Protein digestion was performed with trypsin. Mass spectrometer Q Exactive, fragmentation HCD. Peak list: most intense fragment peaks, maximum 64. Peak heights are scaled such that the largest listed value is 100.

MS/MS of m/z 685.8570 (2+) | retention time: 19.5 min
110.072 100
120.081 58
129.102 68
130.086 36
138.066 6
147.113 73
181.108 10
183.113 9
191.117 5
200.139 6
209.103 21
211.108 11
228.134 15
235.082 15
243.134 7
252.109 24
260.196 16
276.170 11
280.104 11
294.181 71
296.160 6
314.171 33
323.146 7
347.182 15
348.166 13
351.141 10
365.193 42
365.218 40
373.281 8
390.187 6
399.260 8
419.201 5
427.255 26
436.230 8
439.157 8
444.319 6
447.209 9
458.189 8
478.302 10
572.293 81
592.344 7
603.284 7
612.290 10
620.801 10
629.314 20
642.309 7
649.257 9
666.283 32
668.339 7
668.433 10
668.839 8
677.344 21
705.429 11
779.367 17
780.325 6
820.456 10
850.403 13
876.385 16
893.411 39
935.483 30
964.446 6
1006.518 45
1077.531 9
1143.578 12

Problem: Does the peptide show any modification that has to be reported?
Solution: No, nothing to report.

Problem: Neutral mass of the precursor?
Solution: Using (m/z − 1.00728) × 2, the mass is 1369.699 Da.

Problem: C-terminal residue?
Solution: K, lysine.

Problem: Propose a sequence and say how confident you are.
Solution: INHADDLNIAFK (0.99)

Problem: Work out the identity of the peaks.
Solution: y1 (147.113), y2 (294.181), y3 (365.218), y4 (478.302), y5 (592.344), y6 (705.429), y7 (820.456), y8 (935.483), y9 (1006.518), y10 (1143.578), y10^2 (572.293), y11^2 (629.314), b2 (228.134), b3 (365.193), b4 (436.230), b6 (666.283), b7 (779.367), b7^2 (390.187), b8 (893.411), b8^2 (447.209), b10 (1077.531), y1-H2O (129.102), y1-NH3 (130.086), y2-H2O (276.170), y11-NH3^2 (620.801), b2-NH3 (211.108), b3-H2O (347.182), b3-NH3 (348.166), b4-NH3 (419.201), b6-NH3 (649.257), b8-NH3 (876.385), a2 (200.139), parent-NH3^2 (677.344), internal HA-CO (181.108), internal HA (209.103), internal NH (252.109), internal NHA (323.146), internal HADD (439.157), internal DDLN (458.189), Imm-H (110.072), Imm-F (120.081)

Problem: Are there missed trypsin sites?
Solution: Zero.

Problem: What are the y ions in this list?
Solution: y1, y2, y3, y4, y5, y6, y7, y8, y9, y10 and y11.

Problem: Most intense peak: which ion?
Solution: mz=110.072; ion=Imm-H; description=the immonium ion of histidine